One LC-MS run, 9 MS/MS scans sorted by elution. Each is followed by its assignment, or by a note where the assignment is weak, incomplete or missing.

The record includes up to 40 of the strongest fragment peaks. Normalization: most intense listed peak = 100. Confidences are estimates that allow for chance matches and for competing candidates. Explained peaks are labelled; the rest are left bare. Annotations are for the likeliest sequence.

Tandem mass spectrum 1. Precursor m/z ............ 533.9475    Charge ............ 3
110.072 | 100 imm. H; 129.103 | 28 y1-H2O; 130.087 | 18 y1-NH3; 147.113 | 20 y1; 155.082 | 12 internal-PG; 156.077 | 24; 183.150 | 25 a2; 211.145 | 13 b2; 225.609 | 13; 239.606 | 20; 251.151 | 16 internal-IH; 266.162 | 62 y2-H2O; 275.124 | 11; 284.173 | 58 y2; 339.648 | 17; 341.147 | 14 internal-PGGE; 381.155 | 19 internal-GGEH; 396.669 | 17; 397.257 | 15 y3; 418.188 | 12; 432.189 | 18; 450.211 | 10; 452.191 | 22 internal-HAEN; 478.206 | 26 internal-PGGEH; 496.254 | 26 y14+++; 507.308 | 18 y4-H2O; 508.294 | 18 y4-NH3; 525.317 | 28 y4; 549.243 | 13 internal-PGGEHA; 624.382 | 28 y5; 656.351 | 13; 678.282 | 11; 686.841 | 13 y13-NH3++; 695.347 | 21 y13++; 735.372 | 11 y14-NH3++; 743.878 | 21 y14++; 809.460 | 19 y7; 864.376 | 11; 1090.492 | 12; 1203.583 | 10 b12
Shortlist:
1. LPGGEHAENAVQIHK (near certain)
Intensity explained: 78%; Measured neutral mass: 1598.821 Da

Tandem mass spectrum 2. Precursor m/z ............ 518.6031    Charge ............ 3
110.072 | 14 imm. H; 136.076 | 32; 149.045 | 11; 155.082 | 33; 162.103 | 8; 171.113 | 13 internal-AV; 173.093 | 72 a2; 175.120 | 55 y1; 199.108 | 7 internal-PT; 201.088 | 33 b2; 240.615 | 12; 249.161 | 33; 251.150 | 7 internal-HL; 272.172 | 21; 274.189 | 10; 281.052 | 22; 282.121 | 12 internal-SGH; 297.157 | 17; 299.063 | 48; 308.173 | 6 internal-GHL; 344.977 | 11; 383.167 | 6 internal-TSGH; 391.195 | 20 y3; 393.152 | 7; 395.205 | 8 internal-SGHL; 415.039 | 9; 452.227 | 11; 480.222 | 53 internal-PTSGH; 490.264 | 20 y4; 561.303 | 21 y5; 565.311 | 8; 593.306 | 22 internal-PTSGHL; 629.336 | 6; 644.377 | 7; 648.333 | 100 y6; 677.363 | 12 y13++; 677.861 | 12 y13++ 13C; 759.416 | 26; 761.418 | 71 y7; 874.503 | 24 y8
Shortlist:
1. AEPTSGHLLSAVTN(deam)R (near certain)
Intensity explained: 64%; Measured neutral mass: 1552.787 Da

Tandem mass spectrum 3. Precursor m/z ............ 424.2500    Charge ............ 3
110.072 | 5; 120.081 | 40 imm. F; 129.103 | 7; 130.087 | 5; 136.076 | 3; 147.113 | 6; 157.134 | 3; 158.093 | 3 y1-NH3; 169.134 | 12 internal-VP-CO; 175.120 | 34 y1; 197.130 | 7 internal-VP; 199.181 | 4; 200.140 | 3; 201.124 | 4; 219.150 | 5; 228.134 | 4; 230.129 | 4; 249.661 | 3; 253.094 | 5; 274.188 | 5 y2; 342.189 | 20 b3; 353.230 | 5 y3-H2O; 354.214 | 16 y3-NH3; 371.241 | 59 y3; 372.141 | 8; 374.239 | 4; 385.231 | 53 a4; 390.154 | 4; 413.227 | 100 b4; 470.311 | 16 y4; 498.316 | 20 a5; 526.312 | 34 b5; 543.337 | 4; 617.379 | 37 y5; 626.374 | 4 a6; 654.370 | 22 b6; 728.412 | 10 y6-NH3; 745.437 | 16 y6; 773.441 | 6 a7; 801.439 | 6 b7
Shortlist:
1. RANAIQFVPVR (near certain)
Intensity explained: 86%; Measured neutral mass: 1269.728 Da

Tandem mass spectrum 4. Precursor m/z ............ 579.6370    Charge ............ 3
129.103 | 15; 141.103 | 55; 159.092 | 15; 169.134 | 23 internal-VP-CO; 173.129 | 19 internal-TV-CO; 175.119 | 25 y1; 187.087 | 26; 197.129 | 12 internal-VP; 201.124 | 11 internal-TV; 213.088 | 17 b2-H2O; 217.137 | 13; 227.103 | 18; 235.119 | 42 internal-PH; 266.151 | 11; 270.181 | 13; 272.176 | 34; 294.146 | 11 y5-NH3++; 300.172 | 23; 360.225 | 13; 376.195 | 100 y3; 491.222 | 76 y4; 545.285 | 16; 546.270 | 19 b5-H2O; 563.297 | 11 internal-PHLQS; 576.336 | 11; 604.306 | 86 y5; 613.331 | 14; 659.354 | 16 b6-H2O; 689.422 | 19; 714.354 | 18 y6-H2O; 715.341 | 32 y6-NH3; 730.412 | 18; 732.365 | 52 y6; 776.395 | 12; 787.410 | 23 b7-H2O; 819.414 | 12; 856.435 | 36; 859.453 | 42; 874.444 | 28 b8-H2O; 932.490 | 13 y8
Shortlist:
1. ETVPHLQSLQLDSNR (very likely)
Intensity explained: 60%; Measured neutral mass: 1735.889 Da

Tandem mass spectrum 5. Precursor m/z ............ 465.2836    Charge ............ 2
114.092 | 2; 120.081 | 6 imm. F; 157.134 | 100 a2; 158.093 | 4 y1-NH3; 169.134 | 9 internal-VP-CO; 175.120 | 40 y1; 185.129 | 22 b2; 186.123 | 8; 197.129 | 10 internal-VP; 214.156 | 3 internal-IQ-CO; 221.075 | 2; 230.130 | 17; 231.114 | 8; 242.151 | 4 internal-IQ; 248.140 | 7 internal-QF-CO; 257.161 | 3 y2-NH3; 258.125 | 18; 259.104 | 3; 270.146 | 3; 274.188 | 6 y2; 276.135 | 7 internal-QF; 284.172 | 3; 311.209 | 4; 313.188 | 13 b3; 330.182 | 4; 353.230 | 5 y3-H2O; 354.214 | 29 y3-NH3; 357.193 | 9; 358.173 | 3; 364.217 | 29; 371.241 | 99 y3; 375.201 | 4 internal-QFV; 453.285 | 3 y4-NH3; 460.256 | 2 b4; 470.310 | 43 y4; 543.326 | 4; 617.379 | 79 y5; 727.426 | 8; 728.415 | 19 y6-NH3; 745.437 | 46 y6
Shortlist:
1. AIQFVPVR (near certain)
Intensity explained: 82%; Measured neutral mass: 928.553 Da

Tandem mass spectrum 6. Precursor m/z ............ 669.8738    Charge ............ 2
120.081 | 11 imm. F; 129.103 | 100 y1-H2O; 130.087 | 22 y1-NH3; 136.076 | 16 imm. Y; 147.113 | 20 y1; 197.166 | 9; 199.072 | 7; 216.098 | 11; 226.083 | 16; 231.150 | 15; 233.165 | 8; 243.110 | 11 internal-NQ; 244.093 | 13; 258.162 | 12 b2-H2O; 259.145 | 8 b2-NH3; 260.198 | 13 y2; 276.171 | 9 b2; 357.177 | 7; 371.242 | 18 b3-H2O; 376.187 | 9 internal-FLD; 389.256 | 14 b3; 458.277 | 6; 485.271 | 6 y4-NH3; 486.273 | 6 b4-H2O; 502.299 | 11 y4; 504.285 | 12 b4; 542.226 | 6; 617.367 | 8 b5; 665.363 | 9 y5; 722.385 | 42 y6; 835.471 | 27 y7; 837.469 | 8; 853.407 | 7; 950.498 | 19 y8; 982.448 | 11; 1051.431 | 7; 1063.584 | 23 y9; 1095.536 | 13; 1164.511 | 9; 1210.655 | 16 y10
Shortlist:
1. KFLDIGYNQLK (near certain)
Intensity explained: 74%; Measured neutral mass: 1337.733 Da

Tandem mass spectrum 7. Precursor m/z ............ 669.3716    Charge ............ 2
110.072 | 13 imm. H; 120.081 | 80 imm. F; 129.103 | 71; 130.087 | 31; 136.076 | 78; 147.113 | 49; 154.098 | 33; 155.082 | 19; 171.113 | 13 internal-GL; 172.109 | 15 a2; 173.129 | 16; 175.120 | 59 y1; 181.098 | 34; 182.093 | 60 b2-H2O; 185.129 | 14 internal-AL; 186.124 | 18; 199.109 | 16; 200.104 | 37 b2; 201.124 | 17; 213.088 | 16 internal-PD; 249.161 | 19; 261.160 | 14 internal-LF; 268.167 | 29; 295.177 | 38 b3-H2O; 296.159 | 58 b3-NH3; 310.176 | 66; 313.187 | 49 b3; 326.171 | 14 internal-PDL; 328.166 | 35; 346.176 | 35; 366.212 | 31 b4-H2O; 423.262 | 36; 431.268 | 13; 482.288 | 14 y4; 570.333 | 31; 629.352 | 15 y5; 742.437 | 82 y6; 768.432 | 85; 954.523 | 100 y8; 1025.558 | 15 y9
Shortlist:
1. QALAPDLFHGLR (near certain)
Intensity explained: 50%; Measured neutral mass: 1336.729 Da

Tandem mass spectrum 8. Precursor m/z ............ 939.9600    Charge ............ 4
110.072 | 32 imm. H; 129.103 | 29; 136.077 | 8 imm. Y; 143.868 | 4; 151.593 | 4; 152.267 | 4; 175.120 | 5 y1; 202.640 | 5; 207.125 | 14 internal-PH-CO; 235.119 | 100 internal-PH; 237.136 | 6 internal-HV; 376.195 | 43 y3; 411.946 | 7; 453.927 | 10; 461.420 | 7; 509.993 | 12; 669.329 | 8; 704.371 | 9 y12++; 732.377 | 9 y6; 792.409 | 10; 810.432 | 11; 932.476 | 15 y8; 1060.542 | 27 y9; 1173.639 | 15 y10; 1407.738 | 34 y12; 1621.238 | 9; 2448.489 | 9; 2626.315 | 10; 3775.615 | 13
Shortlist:
1. KMDLSGNEIEYMEPHVFETVPHLQSLQLDSNR (toss-up)
Measured neutral mass: 3755.811 Da

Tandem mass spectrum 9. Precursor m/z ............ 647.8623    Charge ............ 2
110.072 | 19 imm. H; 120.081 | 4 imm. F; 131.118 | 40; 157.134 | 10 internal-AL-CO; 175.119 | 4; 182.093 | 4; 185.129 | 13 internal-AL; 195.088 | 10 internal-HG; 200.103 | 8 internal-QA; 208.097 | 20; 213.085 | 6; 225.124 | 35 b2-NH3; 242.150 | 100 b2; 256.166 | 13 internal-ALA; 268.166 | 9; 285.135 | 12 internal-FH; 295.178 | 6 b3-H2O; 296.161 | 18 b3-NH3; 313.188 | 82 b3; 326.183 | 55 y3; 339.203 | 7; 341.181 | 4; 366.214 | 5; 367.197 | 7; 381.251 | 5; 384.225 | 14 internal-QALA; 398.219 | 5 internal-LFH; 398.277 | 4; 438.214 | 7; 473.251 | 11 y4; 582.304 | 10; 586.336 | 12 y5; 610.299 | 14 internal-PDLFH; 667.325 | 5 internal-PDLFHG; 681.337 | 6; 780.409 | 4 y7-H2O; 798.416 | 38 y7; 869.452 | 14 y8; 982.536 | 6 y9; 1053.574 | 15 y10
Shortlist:
1. LQALAPDLFHGL (near certain)
Intensity explained: 79%; Measured neutral mass: 1293.710 Da

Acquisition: The sample originates from Homo sapiens. Precursor fragmentation: HCD.